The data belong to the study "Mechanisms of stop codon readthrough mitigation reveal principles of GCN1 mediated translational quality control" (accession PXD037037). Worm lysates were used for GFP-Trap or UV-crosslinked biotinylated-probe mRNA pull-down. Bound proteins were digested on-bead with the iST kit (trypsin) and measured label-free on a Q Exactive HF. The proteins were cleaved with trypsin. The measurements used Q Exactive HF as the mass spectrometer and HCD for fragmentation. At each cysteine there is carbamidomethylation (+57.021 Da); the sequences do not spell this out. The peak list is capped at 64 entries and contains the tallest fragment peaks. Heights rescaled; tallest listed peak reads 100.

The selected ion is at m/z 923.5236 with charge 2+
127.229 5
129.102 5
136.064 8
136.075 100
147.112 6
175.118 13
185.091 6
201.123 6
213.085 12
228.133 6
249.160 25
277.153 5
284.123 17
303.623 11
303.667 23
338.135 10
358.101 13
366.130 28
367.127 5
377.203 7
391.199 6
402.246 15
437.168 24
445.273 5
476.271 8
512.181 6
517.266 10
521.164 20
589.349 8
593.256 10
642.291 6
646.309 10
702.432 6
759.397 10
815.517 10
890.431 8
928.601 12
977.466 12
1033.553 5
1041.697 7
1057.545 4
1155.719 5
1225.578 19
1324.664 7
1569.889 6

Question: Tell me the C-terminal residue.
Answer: Lysine (K)

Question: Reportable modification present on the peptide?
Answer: None to report.

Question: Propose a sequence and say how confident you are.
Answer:
- YIPDAMNLILLLVTEK - high, 99%

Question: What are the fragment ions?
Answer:
129.102: y1-H2O
136.075: Imm-Y
147.112: y1
249.160: a2
277.153: b2
284.123: int(PDA)
377.203: y3
476.271: y4
589.349: y5
642.291: int(PDAMNL)
702.432: y6
815.517: y7
928.601: y8
1041.697: y9
1155.719: y10
1569.889: y14

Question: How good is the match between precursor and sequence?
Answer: Referenced to the computed m/z of 923.5234, the error is +0.3 ppm.

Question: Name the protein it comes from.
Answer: Leucine-rich PPR motif-containing protein, mitochondrial (LRPPRC, P42704, Homo sapiens), residues 334 to 349.